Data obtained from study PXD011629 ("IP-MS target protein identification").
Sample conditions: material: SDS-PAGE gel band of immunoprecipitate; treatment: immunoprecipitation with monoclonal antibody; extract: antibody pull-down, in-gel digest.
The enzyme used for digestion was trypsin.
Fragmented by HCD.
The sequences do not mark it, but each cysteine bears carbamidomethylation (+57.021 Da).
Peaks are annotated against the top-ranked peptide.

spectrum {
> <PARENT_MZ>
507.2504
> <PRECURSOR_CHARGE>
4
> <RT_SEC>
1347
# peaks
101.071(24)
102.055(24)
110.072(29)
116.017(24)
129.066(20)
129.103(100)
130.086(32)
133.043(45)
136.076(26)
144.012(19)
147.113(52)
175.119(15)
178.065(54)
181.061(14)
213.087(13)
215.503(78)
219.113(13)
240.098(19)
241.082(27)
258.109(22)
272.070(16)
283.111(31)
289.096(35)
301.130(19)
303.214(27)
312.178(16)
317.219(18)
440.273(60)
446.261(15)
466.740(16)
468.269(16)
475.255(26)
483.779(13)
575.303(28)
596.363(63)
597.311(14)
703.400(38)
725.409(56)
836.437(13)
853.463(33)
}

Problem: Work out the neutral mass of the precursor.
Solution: Mass (neutral) 2024.972 Da, computed as (m/z − 1.00728) × 4.

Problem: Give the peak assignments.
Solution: 147.113 y1 +K | 303.214 y2 +R | 440.273 y3 +H | 596.363 y5 +GV | 725.409 y6 +E | 853.463 y7 +Q | 483.779 y8++ +L | 289.096 b2 +CQ | 129.103 y1-H2O | 130.086 y1-NH3 | 836.437 y7-NH3 | 272.070 b2-NH3 | 133.043 a1 | 240.098 internal QE-H2O | 258.109 internal QE | 101.071 immonium Q | 102.055 immonium E | 110.072 immonium H

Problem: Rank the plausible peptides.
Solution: CQEQKEEQLQEGVHRK (prob. 99%)
Probable second peptide in the scan: M[+15.9949]YKEEGLK [z=2] - 317.219 y3 | 446.261 y4 | 575.303 y5 | 703.400 y6